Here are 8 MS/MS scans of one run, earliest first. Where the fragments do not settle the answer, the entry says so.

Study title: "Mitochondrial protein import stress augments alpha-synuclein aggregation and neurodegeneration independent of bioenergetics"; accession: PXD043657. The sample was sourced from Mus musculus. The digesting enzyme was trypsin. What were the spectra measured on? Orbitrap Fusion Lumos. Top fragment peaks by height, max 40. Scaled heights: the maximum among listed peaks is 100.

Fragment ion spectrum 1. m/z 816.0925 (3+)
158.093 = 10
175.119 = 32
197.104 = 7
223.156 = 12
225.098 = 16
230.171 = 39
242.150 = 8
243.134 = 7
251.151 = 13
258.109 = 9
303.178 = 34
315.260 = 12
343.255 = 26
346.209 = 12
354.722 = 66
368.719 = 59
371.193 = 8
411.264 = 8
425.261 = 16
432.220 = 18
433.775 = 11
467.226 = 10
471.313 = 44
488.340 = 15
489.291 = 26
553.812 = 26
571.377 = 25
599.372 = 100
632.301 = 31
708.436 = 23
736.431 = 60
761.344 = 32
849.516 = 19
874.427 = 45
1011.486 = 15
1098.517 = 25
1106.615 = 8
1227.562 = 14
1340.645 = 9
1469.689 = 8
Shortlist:
1) (+229.16)-LQQHIQELESHLEAEEGAR | 99%
Calculated monoisotopic mass: 2445.2451 Da
Error: +4.3 ppm
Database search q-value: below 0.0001
Fragment matches:
158.093 = 10 y1-NH3
175.119 = 32 y1
197.104 = 7 internal SH-CO
223.156 = 12 internal HI-CO
225.098 = 16 internal SH
230.171 = 39 cleaved tag
242.150 = 8 internal IQ
243.134 = 7 internal EL
251.151 = 13 internal HI
258.109 = 9 internal QE
303.178 = 34 y3
315.260 = 12 a1
343.255 = 26 b1
346.209 = 12 unassigned
354.722 = 66 unassigned
368.719 = 59 b4(2+)
371.193 = 8 internal IQE
411.264 = 8 unassigned
425.261 = 16 b5(2+)
432.220 = 18 y4
433.775 = 11 unassigned
467.226 = 10 internal LESH
471.313 = 44 b2
488.340 = 15 unassigned
489.291 = 26 b6(2+)
553.812 = 26 b7(2+)
571.377 = 25 a3
599.372 = 100 b3
632.301 = 31 y6
708.436 = 23 a4
736.431 = 60 b4
761.344 = 32 y7
849.516 = 19 b5
874.427 = 45 y8
1011.486 = 15 y9
1098.517 = 25 y10
1106.615 = 8 b7
1227.562 = 14 y11
1340.645 = 9 y12
1469.689 = 8 y13

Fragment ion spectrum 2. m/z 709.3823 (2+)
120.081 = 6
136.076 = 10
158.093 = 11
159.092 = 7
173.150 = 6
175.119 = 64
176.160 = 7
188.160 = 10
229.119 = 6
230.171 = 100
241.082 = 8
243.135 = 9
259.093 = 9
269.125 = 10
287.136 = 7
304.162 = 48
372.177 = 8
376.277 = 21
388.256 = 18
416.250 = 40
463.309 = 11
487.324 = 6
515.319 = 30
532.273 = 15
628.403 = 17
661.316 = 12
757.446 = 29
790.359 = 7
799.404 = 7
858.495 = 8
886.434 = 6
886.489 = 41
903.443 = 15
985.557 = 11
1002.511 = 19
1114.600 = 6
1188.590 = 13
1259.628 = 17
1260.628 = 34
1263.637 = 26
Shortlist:
1) (+229.16)-WVLEEVEER | 99%
Calculated monoisotopic mass: 1416.7452 Da
Error: +3.4 ppm
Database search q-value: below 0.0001
Fragment matches:
120.081 = 6 unassigned
136.076 = 10 unassigned
158.093 = 11 y1-NH3
159.092 = 7 imm. W
173.150 = 6 unassigned
175.119 = 64 y1
176.160 = 7 unassigned
188.160 = 10 unassigned
229.119 = 6 internal EV
230.171 = 100 cleaved tag
241.082 = 8 internal EE-H2O
243.135 = 9 internal LE
259.093 = 9 internal EE
269.125 = 10 unassigned
287.136 = 7 y2-NH3
304.162 = 48 y2
372.177 = 8 internal LEE
376.277 = 21 unassigned
388.256 = 18 a1
416.250 = 40 b1
463.309 = 11 unassigned
487.324 = 6 a2
515.319 = 30 b2
532.273 = 15 y4
628.403 = 17 b3
661.316 = 12 y5
757.446 = 29 b4
790.359 = 7 y6
799.404 = 7 unassigned
858.495 = 8 a5
886.434 = 6 unassigned
886.489 = 41 b5
903.443 = 15 y7
985.557 = 11 b6
1002.511 = 19 y8
1114.600 = 6 b7
1188.590 = 13 unassigned
1259.628 = 17 unassigned
1260.628 = 34 unassigned
1263.637 = 26 unassigned

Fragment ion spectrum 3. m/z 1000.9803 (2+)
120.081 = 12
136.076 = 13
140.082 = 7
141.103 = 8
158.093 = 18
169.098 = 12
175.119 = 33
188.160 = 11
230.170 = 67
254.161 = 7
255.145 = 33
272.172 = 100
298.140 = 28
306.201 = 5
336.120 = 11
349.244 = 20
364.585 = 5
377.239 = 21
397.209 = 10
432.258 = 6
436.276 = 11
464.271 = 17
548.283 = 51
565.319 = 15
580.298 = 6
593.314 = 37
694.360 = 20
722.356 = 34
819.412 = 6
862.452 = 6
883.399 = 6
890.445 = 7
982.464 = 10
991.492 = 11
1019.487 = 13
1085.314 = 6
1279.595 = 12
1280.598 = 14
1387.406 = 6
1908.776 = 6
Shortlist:
1) (+229.16)-FSEEPAEVYGDFEPR | 99%
Calculated monoisotopic mass: 1999.9366 Da
Error: +4.7 ppm
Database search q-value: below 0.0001
Fragment matches:
120.081 = 12 imm. F
136.076 = 13 imm. Y
140.082 = 7 unassigned
141.103 = 8 internal PA-CO
158.093 = 18 y1-NH3
169.098 = 12 internal PA
175.119 = 33 y1
188.160 = 11 unassigned
230.170 = 67 cleaved tag
254.161 = 7 y2-H2O
255.145 = 33 y2-NH3
272.172 = 100 y2
298.140 = 28 internal EPA
306.201 = 5 unassigned
336.120 = 11 internal YGD
349.244 = 20 a1
364.585 = 5 unassigned
377.239 = 21 b1
397.209 = 10 internal PAEV
432.258 = 6 unassigned
436.276 = 11 a2
464.271 = 17 b2
548.283 = 51 y4
565.319 = 15 a3
580.298 = 6 unassigned
593.314 = 37 b3
694.360 = 20 a4
722.356 = 34 b4
819.412 = 6 b5
862.452 = 6 a6
883.399 = 6 y7
890.445 = 7 b6
982.464 = 10 y8
991.492 = 11 a7
1019.487 = 13 b7
1085.314 = 6 unassigned
1279.595 = 12 y11
1280.598 = 14 y11+i
1387.406 = 6 unassigned
1908.776 = 6 unassigned

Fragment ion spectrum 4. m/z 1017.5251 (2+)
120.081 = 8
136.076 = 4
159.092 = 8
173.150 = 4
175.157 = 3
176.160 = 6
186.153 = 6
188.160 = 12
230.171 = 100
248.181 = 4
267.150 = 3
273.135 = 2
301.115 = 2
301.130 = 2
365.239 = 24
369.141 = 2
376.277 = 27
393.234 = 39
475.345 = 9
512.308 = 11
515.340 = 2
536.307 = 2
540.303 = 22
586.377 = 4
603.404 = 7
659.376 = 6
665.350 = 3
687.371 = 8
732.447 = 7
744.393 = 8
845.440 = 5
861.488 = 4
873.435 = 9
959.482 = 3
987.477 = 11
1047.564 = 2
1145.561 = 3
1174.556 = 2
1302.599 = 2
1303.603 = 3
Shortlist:
1) (+229.16)-YFFGENWEEQVK(+229.16) | 99%
Calculated monoisotopic mass: 2033.0300 Da
Error: +2.8 ppm
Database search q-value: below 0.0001
Fragment matches:
120.081 = 8 imm. F
136.076 = 4 imm. Y
159.092 = 8 imm. W
173.150 = 4 unassigned
175.157 = 3 unassigned
176.160 = 6 unassigned
186.153 = 6 unassigned
188.160 = 12 unassigned
230.171 = 100 cleaved tag
248.181 = 4 unassigned
267.150 = 3 unassigned
273.135 = 2 internal NW-CO
301.115 = 2 internal GEN
301.130 = 2 internal NW
365.239 = 24 a1
369.141 = 2 unassigned
376.277 = 27 y1
393.234 = 39 b1
475.345 = 9 y2
512.308 = 11 a2
515.340 = 2 unassigned
536.307 = 2 unassigned
540.303 = 22 b2
586.377 = 4 y3-NH3
603.404 = 7 y3
659.376 = 6 a3
665.350 = 3 unassigned
687.371 = 8 b3
732.447 = 7 y4
744.393 = 8 b4
845.440 = 5 a5
861.488 = 4 y5
873.435 = 9 b5
959.482 = 3 a6
987.477 = 11 b6
1047.564 = 2 y6
1145.561 = 3 unassigned
1174.556 = 2 unassigned
1302.599 = 2 b8
1303.603 = 3 b8+i

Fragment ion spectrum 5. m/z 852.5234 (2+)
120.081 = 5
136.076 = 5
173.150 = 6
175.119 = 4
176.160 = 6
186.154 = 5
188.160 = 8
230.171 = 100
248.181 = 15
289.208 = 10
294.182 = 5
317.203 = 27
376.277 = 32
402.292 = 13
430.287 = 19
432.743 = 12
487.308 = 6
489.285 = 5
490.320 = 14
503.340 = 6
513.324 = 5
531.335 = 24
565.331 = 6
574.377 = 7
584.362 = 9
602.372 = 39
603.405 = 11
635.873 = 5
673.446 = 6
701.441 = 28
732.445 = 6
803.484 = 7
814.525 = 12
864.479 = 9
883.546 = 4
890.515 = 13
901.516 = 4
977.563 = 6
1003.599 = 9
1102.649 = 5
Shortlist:
1) (+229.16)-SLTAVLSAELNK(+229.16) | 99%
Calculated monoisotopic mass: 1703.0235 Da
Error: +5.1 ppm
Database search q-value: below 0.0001
Fragment matches:
120.081 = 5 unassigned
136.076 = 5 unassigned
173.150 = 6 unassigned
175.119 = 4 unassigned
176.160 = 6 unassigned
186.154 = 5 unassigned
188.160 = 8 unassigned
230.171 = 100 cleaved tag
248.181 = 15 unassigned
289.208 = 10 a1
294.182 = 5 unassigned
317.203 = 27 b1
376.277 = 32 y1
402.292 = 13 a2
430.287 = 19 b2
432.743 = 12 unassigned
487.308 = 6 unassigned
489.285 = 5 unassigned
490.320 = 14 y2
503.340 = 6 a3
513.324 = 5 b3-H2O
531.335 = 24 b3
565.331 = 6 unassigned
574.377 = 7 a4
584.362 = 9 b4-H2O
602.372 = 39 b4
603.405 = 11 y3
635.873 = 5 unassigned
673.446 = 6 a5
701.441 = 28 b5
732.445 = 6 y4
803.484 = 7 y5
814.525 = 12 b6
864.479 = 9 unassigned
883.546 = 4 b7-H2O
890.515 = 13 y6
901.516 = 4 unassigned
977.563 = 6 unassigned
1003.599 = 9 y7
1102.649 = 5 unassigned

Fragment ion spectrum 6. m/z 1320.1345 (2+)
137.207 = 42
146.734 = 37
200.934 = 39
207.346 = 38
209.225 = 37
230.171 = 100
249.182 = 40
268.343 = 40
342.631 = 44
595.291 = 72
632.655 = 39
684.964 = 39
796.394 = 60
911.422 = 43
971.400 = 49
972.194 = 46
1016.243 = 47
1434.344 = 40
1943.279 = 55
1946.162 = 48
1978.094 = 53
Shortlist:
1) (+229.16)-YSDESC(+57.02)LVVLFADDYTTANAR | 60%
Fragment matches:
137.207 = 42 unassigned
146.734 = 37 unassigned
200.934 = 39 unassigned
207.346 = 38 unassigned
209.225 = 37 unassigned
230.171 = 100 cleaved tag
249.182 = 40 unassigned
268.343 = 40 unassigned
342.631 = 44 unassigned
595.291 = 72 b3
632.655 = 39 unassigned
684.964 = 39 unassigned
796.394 = 60 y7
911.422 = 43 y8
971.400 = 49 b6
972.194 = 46 unassigned
1016.243 = 47 unassigned
1434.344 = 40 unassigned
1943.279 = 55 unassigned
1946.162 = 48 unassigned
1978.094 = 53 unassigned

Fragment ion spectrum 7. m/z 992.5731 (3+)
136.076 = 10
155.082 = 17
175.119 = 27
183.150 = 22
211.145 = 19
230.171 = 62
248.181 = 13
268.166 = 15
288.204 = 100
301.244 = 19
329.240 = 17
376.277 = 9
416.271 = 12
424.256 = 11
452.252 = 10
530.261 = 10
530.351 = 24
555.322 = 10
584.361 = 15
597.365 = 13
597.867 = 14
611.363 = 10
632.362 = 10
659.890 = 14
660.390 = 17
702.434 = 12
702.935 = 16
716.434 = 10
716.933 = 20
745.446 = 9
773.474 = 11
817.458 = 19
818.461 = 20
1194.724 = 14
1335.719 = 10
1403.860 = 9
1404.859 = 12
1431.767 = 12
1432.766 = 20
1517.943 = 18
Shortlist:
1) (+229.16)-VSPAPRPSSLPILPSGPLYPGLFDIR | 90%
Calculated monoisotopic mass: 2974.6847 Da
Error: +4.3 ppm
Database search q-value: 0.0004
Fragment matches:
136.076 = 10 imm. Y
155.082 = 17 unassigned
175.119 = 27 y1
183.150 = 22 unassigned
211.145 = 19 unassigned
230.171 = 62 cleaved tag
248.181 = 13 unassigned
268.166 = 15 internal GPL
288.204 = 100 y2
301.244 = 19 a1
329.240 = 17 b1
376.277 = 9 unassigned
416.271 = 12 b2
424.256 = 11 unassigned
452.252 = 10 internal PSGPL
530.261 = 10 internal PGLFD
530.351 = 24 unassigned
555.322 = 10 unassigned
584.361 = 15 b4
597.365 = 13 unassigned
597.867 = 14 unassigned
611.363 = 10 b10(2+)
632.362 = 10 unassigned
659.890 = 14 b11(2+)
660.390 = 17 b11(2+)+i
702.434 = 12 unassigned
702.935 = 16 unassigned
716.434 = 10 b12(2+)
716.933 = 20 unassigned
745.446 = 9 unassigned
773.474 = 11 unassigned
817.458 = 19 y7
818.461 = 20 unassigned
1194.724 = 14 unassigned
1335.719 = 10 unassigned
1403.860 = 9 unassigned
1404.859 = 12 unassigned
1431.767 = 12 y13
1432.766 = 20 y13+i
1517.943 = 18 unassigned

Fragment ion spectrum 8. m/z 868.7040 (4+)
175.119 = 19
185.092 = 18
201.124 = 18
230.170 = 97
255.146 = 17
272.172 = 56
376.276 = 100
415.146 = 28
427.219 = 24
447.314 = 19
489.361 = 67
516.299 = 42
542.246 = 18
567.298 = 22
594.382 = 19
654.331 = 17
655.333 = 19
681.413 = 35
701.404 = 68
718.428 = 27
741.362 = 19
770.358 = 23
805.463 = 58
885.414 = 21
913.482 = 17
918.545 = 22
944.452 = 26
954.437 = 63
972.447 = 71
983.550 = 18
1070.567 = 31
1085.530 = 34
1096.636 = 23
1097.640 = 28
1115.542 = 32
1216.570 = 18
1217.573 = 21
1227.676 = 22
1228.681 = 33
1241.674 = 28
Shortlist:
1) (+229.16)-SYSSSSGSLMPSLENLDLSQVAAISNDLK(+229.16) | 90%
Calculated monoisotopic mass: 3470.7856 Da
Error: +0.4 ppm
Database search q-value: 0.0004
Fragment matches:
175.119 = 19 unassigned
185.092 = 18 internal PS
201.124 = 18 internal SL
230.170 = 97 cleaved tag
255.146 = 17 unassigned
272.172 = 56 unassigned
376.276 = 100 y1
415.146 = 28 unassigned
427.219 = 24 internal PSLE
447.314 = 19 unassigned
489.361 = 67 y2
516.299 = 42 unassigned
542.246 = 18 unassigned
567.298 = 22 b3
594.382 = 19 unassigned
654.331 = 17 b4
655.333 = 19 unassigned
681.413 = 35 unassigned
701.404 = 68 y4-NH3
718.428 = 27 y4
741.362 = 19 b5
770.358 = 23 unassigned
805.463 = 58 y5
885.414 = 21 b7
913.482 = 17 unassigned
918.545 = 22 y6
944.452 = 26 a8
954.437 = 63 b8-H2O
972.447 = 71 b8
983.550 = 18 unassigned
1070.567 = 31 unassigned
1085.530 = 34 b9
1096.636 = 23 unassigned
1097.640 = 28 unassigned
1115.542 = 32 unassigned
1216.570 = 18 b10
1217.573 = 21 b10+i
1227.676 = 22 unassigned
1228.681 = 33 unassigned
1241.674 = 28 y21-H2O(2+)